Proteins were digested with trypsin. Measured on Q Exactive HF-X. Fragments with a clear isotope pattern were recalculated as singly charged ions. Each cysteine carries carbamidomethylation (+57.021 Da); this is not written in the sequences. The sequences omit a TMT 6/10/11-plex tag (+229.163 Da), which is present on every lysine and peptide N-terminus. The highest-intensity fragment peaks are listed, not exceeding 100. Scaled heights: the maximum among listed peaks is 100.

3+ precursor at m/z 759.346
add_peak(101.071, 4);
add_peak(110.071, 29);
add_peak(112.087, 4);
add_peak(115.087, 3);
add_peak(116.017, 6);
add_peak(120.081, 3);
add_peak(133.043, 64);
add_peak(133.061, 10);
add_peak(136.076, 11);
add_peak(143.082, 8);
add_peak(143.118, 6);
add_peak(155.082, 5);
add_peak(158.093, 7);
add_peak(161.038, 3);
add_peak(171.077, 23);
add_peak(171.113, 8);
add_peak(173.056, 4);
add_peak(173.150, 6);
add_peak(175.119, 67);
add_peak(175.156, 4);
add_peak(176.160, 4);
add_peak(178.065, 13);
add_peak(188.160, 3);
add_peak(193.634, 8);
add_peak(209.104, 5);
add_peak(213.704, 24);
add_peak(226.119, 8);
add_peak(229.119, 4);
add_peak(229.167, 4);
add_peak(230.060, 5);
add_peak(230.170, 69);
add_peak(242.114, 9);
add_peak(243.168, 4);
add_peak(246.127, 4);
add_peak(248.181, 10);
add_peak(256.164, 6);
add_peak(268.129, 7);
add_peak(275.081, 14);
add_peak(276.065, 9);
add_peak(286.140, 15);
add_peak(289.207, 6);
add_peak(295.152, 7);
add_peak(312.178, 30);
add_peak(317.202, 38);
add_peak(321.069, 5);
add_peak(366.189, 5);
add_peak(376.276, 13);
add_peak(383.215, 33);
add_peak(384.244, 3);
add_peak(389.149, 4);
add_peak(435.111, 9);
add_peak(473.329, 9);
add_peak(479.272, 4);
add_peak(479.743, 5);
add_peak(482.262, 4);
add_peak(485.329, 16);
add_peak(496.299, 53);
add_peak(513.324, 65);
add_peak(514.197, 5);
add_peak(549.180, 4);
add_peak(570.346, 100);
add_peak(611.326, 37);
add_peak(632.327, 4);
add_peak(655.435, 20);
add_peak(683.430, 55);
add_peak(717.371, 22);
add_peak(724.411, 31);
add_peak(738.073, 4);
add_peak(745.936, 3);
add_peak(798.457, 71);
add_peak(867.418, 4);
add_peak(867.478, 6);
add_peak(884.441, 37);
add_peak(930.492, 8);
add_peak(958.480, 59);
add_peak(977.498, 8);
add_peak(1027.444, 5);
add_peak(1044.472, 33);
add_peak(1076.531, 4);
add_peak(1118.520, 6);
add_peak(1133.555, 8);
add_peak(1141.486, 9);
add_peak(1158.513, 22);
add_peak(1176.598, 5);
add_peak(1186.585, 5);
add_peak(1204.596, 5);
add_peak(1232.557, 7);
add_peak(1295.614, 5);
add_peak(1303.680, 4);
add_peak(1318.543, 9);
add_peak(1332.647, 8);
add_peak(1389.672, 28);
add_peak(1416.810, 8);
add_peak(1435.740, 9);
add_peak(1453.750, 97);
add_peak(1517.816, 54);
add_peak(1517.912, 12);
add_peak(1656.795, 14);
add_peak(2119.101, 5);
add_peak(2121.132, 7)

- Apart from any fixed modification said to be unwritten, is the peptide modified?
  Modifications to report: none.

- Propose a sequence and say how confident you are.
  SPVGLDCCNCCLDLAHR
Est. probability: 99%
Not ruled out: none

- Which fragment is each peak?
  570.346 b4 | 798.457 b6 | 230.170 cleaved tag | 175.119 y1 | 513.324 b3 | 133.043 immonium C(cam) | 958.480 b7 | 683.430 b5 | 496.299 y4 | 317.202 b1 | 611.326 y5 | 884.441 y7 | 383.215 y3 | 1044.472 y8 | 724.411 y6 | 312.178 y2 | 110.071 immonium H | 1158.513 y9 | 655.435 a5 | 485.329 a3 | 286.140 int GLD | 275.081 int CN | 1318.543 y10 | 276.065 int DC | 1141.486 y9-NH3 | 435.111 int CCN | 171.113 int GL | 930.492 a7 | 158.093 y1-NH3 | 1232.557 b9 | 295.152 y2-NH3 | 289.207 a1 | 143.118 int GL-CO | 1118.520 b8 | 209.104 int AH | 366.189 y3-NH3 | 1027.444 y8-NH3 | 321.069 int CC | 229.119 int LD | 482.262 int PVGLD | 389.149 int LDC | 112.087 immonium R-NH3 | 479.272 y4-NH3 | 549.180 int LDCC | 867.418 y7-NH3

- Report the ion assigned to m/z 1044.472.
  The signal at m/z 1044.472 corresponds to y8, namely the last 8 residues (CCLDLAHR), charge 1+.